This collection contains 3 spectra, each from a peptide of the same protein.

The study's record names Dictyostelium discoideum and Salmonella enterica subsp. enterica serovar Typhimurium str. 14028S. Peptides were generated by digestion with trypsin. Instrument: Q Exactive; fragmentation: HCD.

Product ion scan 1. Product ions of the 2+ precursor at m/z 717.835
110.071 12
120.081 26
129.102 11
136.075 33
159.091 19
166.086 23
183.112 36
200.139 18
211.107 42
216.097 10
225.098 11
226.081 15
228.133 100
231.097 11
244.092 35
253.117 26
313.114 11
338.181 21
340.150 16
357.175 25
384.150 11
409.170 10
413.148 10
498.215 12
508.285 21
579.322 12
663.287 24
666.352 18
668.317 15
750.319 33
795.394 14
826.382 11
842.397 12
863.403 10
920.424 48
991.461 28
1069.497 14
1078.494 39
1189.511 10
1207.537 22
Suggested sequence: LNESAGLSHLC[Carbamidomethyl]SF (high)
Assigned peaks:
imm(H)	110.071
imm(F)	120.081
y1	166.086
a2	200.139
b2-NH3	211.107
internal SAG	216.097
internal SH	225.098
internal NE-H2O	226.081
b2	228.133
internal NE	244.092
y2	253.117
internal LSH	338.181
b3-NH3	340.150
b3	357.175
y3	413.148
b5-NH3	498.215
y5	663.287
b7-NH3	668.317
y6	750.319
y7	863.403
y8	920.424
y9	991.461
y10	1078.494
y11	1207.537

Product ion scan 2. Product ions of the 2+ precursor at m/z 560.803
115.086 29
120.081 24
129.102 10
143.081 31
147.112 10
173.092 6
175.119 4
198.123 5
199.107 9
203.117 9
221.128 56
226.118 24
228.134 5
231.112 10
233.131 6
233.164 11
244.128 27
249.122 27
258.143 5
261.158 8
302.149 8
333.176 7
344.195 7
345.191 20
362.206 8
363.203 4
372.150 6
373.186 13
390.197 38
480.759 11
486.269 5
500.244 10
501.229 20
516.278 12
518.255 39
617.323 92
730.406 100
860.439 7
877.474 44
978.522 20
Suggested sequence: AATFLVQGGEK (high)
Assigned peaks:
a2	115.086
imm(F)	120.081
y1-H2O	129.102
b2	143.081
y1	147.112
internal AT	173.092
internal TF-CO	221.128
b3-H2O	226.118
internal VQ	228.134
internal TF-H2O	231.112
internal FL-CO	233.164
b3	244.128
internal TF	249.122
y2-H2O	258.143
internal FL	261.158
y3	333.176
internal TFL-H2O	344.195
internal TFL	362.206
internal QGGE	372.150
b4-H2O	373.186
y4	390.197
y9-H2O++	480.759
b5-H2O	486.269
y5-H2O	500.244
y5-NH3	501.229
y10-H2O++	516.278
y5	518.255
y6	617.323
y7	730.406
y8	877.474
y9	978.522

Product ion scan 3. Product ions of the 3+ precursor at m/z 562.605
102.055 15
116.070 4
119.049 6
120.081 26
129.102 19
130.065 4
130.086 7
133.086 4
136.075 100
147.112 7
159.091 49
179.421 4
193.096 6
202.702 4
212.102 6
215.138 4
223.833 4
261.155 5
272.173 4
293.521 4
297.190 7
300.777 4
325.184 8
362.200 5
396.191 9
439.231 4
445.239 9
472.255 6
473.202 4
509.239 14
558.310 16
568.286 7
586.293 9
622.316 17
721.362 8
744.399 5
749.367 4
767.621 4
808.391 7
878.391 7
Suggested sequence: PGGLFGGYEWIM[Oxidation]TNK (high)
Assigned peaks:
imm(E)	102.055
imm(F)	120.081
y1-H2O	129.102
y1-NH3	130.086
imm(Y)	136.075
y1	147.112
imm(W)	159.091
b3	212.102
y2	261.155
a4	297.190
b4	325.184
y3	362.200
y6-NH3++	396.191
y4-CH4SO	445.239
b5	472.255
y4	509.239
b7-H2O	568.286
b7	586.293
y5	622.316
a8	721.362
y6-CH4SO	744.399
b8	749.367
y6	808.391
b9	878.391

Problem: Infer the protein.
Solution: Probable cycloartenol-C-24-methyltransferase 1 (smt1, Q54I98, Dictyostelium discoideum).

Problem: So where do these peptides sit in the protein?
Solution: LNESAGLSHLCSF (153-165), PGGLFGGYEWIMTNK (208-222), AATFLVQGGEK (327-337).

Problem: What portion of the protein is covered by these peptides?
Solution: 39 of the 354 residues, or 11%.